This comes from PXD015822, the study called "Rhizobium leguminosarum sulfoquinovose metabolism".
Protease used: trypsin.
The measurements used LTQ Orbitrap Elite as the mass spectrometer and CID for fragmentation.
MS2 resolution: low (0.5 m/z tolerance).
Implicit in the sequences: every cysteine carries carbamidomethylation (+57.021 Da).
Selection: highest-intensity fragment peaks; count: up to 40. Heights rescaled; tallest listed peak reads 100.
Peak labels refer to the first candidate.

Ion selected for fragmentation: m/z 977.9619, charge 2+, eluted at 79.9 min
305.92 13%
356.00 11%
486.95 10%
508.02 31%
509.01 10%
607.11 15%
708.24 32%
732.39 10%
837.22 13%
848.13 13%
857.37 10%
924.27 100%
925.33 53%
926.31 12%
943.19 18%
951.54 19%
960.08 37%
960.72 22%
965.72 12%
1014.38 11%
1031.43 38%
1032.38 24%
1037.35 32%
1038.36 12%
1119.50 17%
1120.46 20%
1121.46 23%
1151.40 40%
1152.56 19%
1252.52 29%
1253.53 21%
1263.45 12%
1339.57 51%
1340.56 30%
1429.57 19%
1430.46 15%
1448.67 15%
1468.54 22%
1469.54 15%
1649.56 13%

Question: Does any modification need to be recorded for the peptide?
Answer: No, none to report.

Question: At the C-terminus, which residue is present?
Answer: R, that is, arginine.

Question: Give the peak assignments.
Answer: y2 +MR (305.92), y4 +SD (508.02), y5 +V (607.11), y6 +T (708.24), y7 +E (837.22), y8 +S (924.27), y9 +I (1037.35), y10 +N (1151.40), y11 +T (1252.52), y12 +S (1339.57), y13 +E (1468.54), y15^2+ +LM (857.37), b3 +LEL (356.00), b9 (1031.43), b15 (1649.56), b9-NH3 (1014.38), b13-H2O (1429.57), y4 isotope (509.01), y8 isotope (925.33), b9 isotope (1032.38), y9 isotope (1038.36), y10 isotope (1152.56), y11 isotope (1253.53), y12 isotope (1340.56), b13-H2O isotope (1430.46), y13 isotope (1469.54)

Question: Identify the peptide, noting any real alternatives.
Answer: LELMESTNISETVSDMR
Confidence: 0.99

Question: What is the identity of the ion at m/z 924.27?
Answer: The signal at m/z 924.27 corresponds to y8, namely the last 8 residues (SETVSDMR), charge 1+.

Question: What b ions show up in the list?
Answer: b3, b9 and b15.